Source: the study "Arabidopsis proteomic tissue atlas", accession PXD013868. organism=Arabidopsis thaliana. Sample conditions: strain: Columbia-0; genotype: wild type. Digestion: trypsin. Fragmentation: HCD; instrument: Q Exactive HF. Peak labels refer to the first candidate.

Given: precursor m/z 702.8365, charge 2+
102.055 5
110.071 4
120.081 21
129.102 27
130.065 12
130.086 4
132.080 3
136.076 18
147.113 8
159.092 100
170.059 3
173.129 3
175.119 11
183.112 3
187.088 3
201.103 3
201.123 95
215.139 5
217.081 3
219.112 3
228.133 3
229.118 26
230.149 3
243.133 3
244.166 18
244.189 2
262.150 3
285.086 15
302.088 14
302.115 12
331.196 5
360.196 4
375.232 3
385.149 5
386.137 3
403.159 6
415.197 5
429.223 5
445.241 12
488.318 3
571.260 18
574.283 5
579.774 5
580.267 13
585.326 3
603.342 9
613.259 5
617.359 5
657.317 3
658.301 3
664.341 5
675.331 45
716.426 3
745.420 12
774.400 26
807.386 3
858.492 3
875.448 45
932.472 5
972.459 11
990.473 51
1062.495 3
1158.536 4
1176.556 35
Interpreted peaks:
y(1)	147.113
y(2)	244.166
y(3)	331.196
y(4)	445.241
y(5)	574.283
y(6)	675.331
y(7)	774.400
y(8)	875.448
y(9)	990.473
y(10)	1176.556
b(2)	229.118
b(3)	415.197
y(1)-18	129.102
y(1)-17	130.086
y(6)-18	657.317
y(6)-17	658.301
y(8)-18^2	429.223
y(9)-18	972.459
y(10)-18	1158.536
y(10)-18^2	579.774
y(10)-17^2	580.267
b(5)-18	613.259
a(2)	201.123
int DT	217.081
int WD	302.115
int WDT-18	385.149
int WDT	403.159
imm E	102.055
imm W	159.092
Best hit: DIWDTVTENSPK, probability 99%
PTMs: none
Bonds covered: 10 of 11
Observed mass: 1403.658 Da